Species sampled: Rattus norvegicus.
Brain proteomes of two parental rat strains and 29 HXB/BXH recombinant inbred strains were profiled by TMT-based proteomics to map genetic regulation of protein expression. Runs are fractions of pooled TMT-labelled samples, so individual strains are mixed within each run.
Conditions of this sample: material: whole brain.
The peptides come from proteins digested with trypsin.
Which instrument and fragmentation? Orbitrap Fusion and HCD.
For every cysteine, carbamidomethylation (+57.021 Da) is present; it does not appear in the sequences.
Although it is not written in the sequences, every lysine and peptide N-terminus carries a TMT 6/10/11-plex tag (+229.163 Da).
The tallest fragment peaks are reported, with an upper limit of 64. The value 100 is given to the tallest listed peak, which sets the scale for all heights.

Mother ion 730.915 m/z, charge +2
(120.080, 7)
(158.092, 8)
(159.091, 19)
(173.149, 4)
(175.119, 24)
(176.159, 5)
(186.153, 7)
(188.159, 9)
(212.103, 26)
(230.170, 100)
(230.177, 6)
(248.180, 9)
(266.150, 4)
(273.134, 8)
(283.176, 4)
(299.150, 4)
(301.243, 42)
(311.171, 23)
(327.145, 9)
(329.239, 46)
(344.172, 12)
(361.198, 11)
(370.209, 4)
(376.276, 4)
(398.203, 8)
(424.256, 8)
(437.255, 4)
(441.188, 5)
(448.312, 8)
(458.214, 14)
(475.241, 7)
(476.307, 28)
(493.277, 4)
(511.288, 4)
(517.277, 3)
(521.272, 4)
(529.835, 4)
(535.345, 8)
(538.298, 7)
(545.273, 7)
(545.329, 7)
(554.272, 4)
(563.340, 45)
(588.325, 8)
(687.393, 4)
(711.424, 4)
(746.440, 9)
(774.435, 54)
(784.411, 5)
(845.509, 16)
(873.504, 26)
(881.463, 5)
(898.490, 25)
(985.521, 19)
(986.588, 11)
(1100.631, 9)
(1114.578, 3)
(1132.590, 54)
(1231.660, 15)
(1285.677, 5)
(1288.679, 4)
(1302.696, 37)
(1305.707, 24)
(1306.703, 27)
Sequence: VFSPNVLNWR, very high, 99%
Mods: only the fixed ones
Chemical formula: C66[13C]4H106N17[15N]O16
Calculated monoisotopic mass: 1459.8139 Da
Backbone bonds with an ion: 8 of 9
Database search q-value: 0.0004
From protein: C-reactive protein (Crp, P48199)
Location: 196-205
Species: Rattus norvegicus
Order not shown by the fragments: P4-N5
Interpreted peaks: y1 (175.12), y2 (361.20), y3 (475.24), y4 (588.33), y5 (687.39), y7 (898.49), y8 (985.52), y9 (1132.59), b1 (329.24), b2 (476.31), b3 (563.34), b5 (774.44), b6 (873.50), b7 (986.59), b8 (1100.63), y1-NH3 (158.09), y2-NH3 (344.17), y3-NH3 (458.21), y6-NH3 (784.41), y7-NH3 (881.46), y9-H2O (1114.58), b3-H2O (545.33), a1 (301.24), a2 (448.31), a3 (535.35), a5 (746.44), a6 (845.51), int. PN (212.10), int. PNV (311.17), int. SPNV (398.20), int. PNVL (424.26), int. PNVLN (538.30), Imm-F (120.08), Imm-W (159.09), tag ion (230.17)